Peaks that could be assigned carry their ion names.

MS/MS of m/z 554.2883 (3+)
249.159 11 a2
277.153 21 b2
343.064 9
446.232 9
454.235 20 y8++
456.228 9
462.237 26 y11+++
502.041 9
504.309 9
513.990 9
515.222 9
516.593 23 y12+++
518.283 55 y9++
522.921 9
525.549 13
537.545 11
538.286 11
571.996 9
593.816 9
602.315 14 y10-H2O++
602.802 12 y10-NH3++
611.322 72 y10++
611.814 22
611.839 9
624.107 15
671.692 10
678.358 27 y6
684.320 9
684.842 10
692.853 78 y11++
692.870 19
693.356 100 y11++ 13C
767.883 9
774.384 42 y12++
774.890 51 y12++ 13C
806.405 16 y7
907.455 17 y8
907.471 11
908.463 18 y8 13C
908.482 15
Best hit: IYYWKTQSSSKRN
Confidence: 99%
PTMs: none; Precursor error: +3.7 ppm; Intensity explained: 70%; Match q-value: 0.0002; Protein: Neuronal cell adhesion molecule (Nrcam, Q810U4); Location: 877-889; Neutral mass: 1659.843 Da

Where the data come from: The biological source of the sample is Mus musculus. Peptides analyzed as is, no protease digest. MS instrument: timsTOF HT.